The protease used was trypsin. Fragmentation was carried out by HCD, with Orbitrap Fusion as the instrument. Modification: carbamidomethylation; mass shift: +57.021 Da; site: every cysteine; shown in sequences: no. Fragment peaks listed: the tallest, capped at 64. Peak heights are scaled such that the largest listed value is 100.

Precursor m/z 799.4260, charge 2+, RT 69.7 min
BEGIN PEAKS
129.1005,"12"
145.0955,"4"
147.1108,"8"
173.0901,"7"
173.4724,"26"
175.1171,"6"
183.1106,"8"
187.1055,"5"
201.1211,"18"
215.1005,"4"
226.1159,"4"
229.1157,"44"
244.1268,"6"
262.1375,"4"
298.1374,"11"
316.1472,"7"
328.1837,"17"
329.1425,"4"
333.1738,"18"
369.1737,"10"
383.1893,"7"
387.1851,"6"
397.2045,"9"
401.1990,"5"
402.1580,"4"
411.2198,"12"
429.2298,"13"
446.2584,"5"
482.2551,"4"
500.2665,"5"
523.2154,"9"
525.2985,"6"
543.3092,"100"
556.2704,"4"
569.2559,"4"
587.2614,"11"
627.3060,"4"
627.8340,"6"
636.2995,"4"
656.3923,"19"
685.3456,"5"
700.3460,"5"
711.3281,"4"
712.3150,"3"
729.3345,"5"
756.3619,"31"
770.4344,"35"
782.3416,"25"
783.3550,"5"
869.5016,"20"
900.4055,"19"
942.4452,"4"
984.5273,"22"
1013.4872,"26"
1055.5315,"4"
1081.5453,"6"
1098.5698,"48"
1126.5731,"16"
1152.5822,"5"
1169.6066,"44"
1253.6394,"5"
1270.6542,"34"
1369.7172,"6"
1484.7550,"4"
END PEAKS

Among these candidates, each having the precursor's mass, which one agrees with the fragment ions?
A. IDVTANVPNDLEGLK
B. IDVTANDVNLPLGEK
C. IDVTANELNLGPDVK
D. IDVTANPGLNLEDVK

B: IDVTANDVNLPLGEK. A count of matched b and y ions gives 13 for A, 21 for B, 11 for C and 11 for D.

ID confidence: 99%
Ion assignments:
y1-H2O+	129.10
int. TA-CO	145.10
y1+	147.11
int. TA	173.09
int. DV-CO	187.11
a2+	201.12
int. DV	215.10
b2+	229.12
y3-NH3+	316.15
b3+	328.18
int. NDV	329.14
y3+	333.17
int. DVTA	387.19
int. PLGE	397.20
int. TAND	402.16
b4-H2O+	411.22
b4+	429.23
y4+	446.26
b5-H2O+	482.26
b5+	500.27
y5-H2O+	525.30
y5+	543.31
y6+	656.39
b7-H2O+	711.33
b7-NH3+	712.32
b7+	729.33
y7+	770.43
y8+	869.50
b9+	942.45
y9+	984.53
b10+	1055.53
y10-NH3+	1081.55
y10+	1098.57
b11+	1152.58
y11+	1169.61
y12+	1270.65
y13+	1369.72
y14+	1484.76
Apparently also in the isolation window: DDDKLLTYLCTDK (2+), giving y2+ 262.14, y4+ 523.22, b5+ 587.26, y5+ 636.30, b6+ 700.35, y7+ 900.41, y8+ 1013.49, y9+ 1126.57